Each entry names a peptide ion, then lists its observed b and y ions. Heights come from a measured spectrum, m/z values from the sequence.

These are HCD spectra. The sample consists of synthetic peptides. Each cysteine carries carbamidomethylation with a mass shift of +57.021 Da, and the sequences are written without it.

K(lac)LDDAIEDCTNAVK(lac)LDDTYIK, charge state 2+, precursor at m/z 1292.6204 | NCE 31
147.113: 17 [y(1)]
260.197: 29 [y(2)]
314.207: 28 [b(2)]
423.260: 6 [y(3)]
429.234: 68 [b(3)]
524.308: 40 [y(4)]
544.261: 51 [b(4)]
615.298: 100 [b(5)]
639.335: 45 [y(5)]
709.809: 4 [b(12)^2]
728.383: 13 [b(6)]
754.362: 68 [y(6)]
806.898: 10 [y(13)^2]
857.425: 15 [b(7)]
867.446: 78 [y(7)]
972.452: 25 [b(8)]
1020.993: 2 [y(17)^2]
1067.562: 79 [y(8)]
1166.630: 54 [y(9)]
1237.667: 25 [y(10)]
1351.710: 19 [y(11)]

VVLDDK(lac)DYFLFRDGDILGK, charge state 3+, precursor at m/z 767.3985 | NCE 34
147.113: 30 [y(1)]
199.144: 100 [b(2)]
204.134: 91 [y(2)]
317.218: 48 [y(3)]
430.302: 31 [y(4)]
602.351: 13 [y(6)]
640.854: 4 [y(11)^2]
717.378: 8 [y(7)]
722.385: 27 [y(12)^2]
779.899: 12 [y(13)^2]
873.479: 14 [y(8)]
879.957: 37 [y(14)^2]
937.470: 35 [y(15)^2]
994.984: 59 [y(16)^2]
1020.547: 33 [y(9)]
1051.526: 59 [y(17)^2]
1101.060: 9 [y(18)^2]
1133.631: 27 [y(10)]
1280.700: 36 [y(11)]
1443.763: 22 [y(12)]
1558.790: 23 [y(13)]
1870.886: 5 [b(15)]

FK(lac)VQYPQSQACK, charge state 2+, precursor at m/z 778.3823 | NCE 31
147.113: 6 [y(1)]
307.143: 1 [y(2)]
348.192: 100 [b(2)]
378.181: 1 [y(3)]
447.260: 28 [b(3)]
506.239: 2 [y(4)]
555.256: 1 [y(9)^2]
575.319: 11 [b(4)]
738.382: 5 [b(5)]
818.383: 4 [y(7)]
981.446: 1 [y(8)]
1050.526: 1 [b(8)]
1208.573: 1 [y(10)]

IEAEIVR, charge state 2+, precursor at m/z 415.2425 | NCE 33
175.119: 86 [y(1)]
243.134: 24 [b(2)]
274.187: 20 [y(2)]
314.171: 13 [b(3)]
387.271: 20 [y(3)]
516.314: 15 [y(4)]
587.351: 100 [y(5)]
716.394: 68 [y(6)]

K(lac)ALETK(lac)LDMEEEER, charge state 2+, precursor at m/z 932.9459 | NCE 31
175.119: 36 [y(1)]
272.160: 100 [b(2)]
304.162: 17 [y(2)]
385.245: 99 [b(3)]
433.204: 20 [y(3)]
514.287: 28 [b(4)]
562.247: 26 [y(4)]
615.335: 12 [b(5)]
625.782: 1 [y(9)^2]
652.326: 1 [b(10)^2]
676.306: 21 [y(10)^2]
740.827: 1 [y(11)^2]
797.369: 5 [y(12)^2]
815.451: 8 [b(6)]
822.330: 40 [y(6)]
928.535: 1 [b(7)]
937.357: 75 [y(7)]
1050.441: 63 [y(8)]
1250.557: 44 [y(9)]
1351.605: 78 [y(10)]
1480.647: 45 [y(11)]
1561.730: 1 [b(12)]
1593.731: 32 [y(12)]
1664.768: 7 [y(13)]

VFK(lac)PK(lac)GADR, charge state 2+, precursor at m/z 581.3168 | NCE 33
175.119: 11 [y(1)]
247.144: 6 [b(2)]
290.146: 1 [y(2)]
309.664: 1 [y(5)^2]
358.190: 17 [y(6)^2]
361.183: 1 [y(3)]
418.204: 6 [y(4)]
447.260: 12 [b(3)]
458.248: 13 [y(7)^2]
531.783: 1 [y(8)^2]
618.321: 5 [y(5)]
715.373: 100 [y(6)]
915.489: 21 [y(7)]
1062.558: 3 [y(8)]

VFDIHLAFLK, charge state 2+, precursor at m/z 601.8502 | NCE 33
147.113: 71 [y(1)]
247.144: 23 [b(2)]
260.197: 26 [y(2)]
362.171: 71 [b(3)]
364.726: 33 [y(6)^2]
407.265: 20 [y(3)]
421.268: 21 [y(7)^2]
478.302: 43 [y(4)]
478.782: 23 [y(8)^2]
552.316: 33 [y(9)^2]
591.386: 59 [y(5)]
612.314: 20 [b(5)]
725.398: 12 [b(6)]
728.445: 100 [y(6)]
796.435: 24 [b(7)]
841.529: 29 [y(7)]
943.504: 24 [b(8)]
956.556: 91 [y(8)]
1103.625: 28 [y(9)]

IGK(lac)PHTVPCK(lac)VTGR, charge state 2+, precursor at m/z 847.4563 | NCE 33
171.113: 2 [b(2)]
175.119: 100 [y(1)]
232.140: 5 [y(2)]
333.188: 9 [y(3)]
371.229: 51 [b(3)]
432.257: 5 [y(4)]
468.282: 4 [b(4)]
605.341: 9 [b(5)]
632.373: 4 [y(5)]
706.388: 15 [b(6)]
790.914: 10 [y(13)^2]
805.457: 31 [b(7)]

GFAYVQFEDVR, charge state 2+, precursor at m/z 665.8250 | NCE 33
175.119: 18 [y(1)]
205.097: 84 [b(2)]
274.187: 100 [y(2)]
276.134: 82 [b(3)]
389.214: 11 [y(3)]
397.196: 1 [y(6)^2]
439.198: 10 [b(4)]
446.730: 1 [y(7)^2]
518.257: 14 [y(4)]
538.266: 3 [b(5)]
665.325: 50 [y(5)]
666.325: 20 [b(6)]
793.384: 88 [y(6)]
813.393: 1 [b(7)]
892.452: 98 [y(7)]
1055.516: 51 [y(8)]
1126.553: 33 [y(9)]

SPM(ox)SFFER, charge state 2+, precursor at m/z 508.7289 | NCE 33
175.119: 37 [y(1)]
185.092: 18 [b(2)]
304.162: 6 [y(2)]
332.127: 47 [b(3)]
416.687: 3 [y(6)^2]
419.159: 2 [b(4)]
451.230: 25 [y(3)]
465.213: 66 [y(7)^2]
598.298: 32 [y(4)]
685.330: 100 [y(5)]
832.366: 40 [y(6)]
929.419: 2 [y(7)]

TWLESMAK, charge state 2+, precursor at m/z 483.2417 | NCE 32
147.113: 13 [y(1)]
218.150: 18 [y(2)]
283.136: 2 [y(5)^2]
288.134: 50 [b(2)]
339.678: 1 [y(6)^2]
349.190: 6 [y(3)]
432.718: 2 [y(7)^2]
436.222: 26 [y(4)]
565.265: 25 [y(5)]
617.293: 1 [b(5)]
678.349: 100 [y(6)]
748.333: 1 [b(6)]
864.428: 9 [y(7)]

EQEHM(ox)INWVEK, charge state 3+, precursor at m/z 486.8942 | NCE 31
147.113: 100 [y(1)]
258.108: 20 [b(2)]
262.609: 4 [b(4)^2]
276.155: 94 [y(2)]
281.155: 11 [y(4)^2]
336.126: 4 [b(5)^2]
375.224: 74 [y(3)]
394.719: 1 [y(6)^2]
449.690: 7 [b(7)^2]
524.210: 3 [b(4)]
536.766: 7 [y(8)^2]
561.303: 97 [y(4)]
601.287: 8 [y(9)^2]
665.316: 4 [y(10)^2]
671.245: 2 [b(5)]
675.346: 75 [y(5)]
784.329: 1 [b(6)]
788.430: 15 [y(6)]
898.372: 3 [b(7)]
935.466: 8 [y(7)]

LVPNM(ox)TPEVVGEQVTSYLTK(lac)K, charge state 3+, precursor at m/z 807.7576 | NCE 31
147.113: 23 [y(1)]
213.160: 43 [b(2)]
347.229: 36 [y(2)]
448.277: 58 [y(3)]
561.361: 29 [y(4)]
570.319: 2 [y(9)^2]
672.339: 100 [b(6)]
712.885: 2 [y(12)^2]
724.424: 18 [y(5)]
811.456: 45 [y(6)]
898.434: 8 [b(8)]
912.504: 34 [y(7)]
997.502: 5 [b(9)]
999.509: 8 [y(17)^2]
1011.572: 7 [y(8)]
1056.530: 1 [y(18)^2]

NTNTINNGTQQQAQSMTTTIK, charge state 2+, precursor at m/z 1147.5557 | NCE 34
216.098: 100 [b(2)]
260.197: 24 [y(2)]
361.245: 22 [y(3)]
431.188: 37 [b(4)]
462.292: 23 [y(4)]
563.340: 20 [y(5)]
781.412: 34 [y(7)]
1108.567: 25 [y(10)]